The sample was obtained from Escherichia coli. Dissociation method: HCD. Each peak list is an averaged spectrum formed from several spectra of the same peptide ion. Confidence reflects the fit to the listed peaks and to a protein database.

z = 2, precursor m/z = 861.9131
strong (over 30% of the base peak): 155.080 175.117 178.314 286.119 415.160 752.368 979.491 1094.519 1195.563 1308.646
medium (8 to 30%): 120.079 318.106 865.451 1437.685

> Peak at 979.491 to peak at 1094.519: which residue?
Observed difference: 115.028. Matching residue: aspartate (D). Residue mass: 115.027.

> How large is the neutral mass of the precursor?
The expression (m/z − 1.00728) × 2 evaluates to 1721.812 Da.

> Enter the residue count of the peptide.
Its length is 15 residues.

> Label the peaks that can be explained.
175.12 y1, 752.37 y6, 865.45 y7, 979.49 y8, 1094.52 y9, 1195.56 y10, 1308.65 y11, 1437.69 y12, 155.08 b2, 286.12 b3, 415.16 b4, 318.11 int GME, 120.08 F immonium

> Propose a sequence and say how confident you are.
PGMELTDNLMAFVER
Conf.: 0.99

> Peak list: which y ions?
y1, y6, y7, y8, y9, y10, y11 and y12.

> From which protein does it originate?
Mannitol-1-phosphate 5-dehydrogenase (mtlD, P09424), residues 197 to 211.

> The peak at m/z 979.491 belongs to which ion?
mz=979.491; ion=y8; description=the last 8 residues (NLMAFVER), charge 1+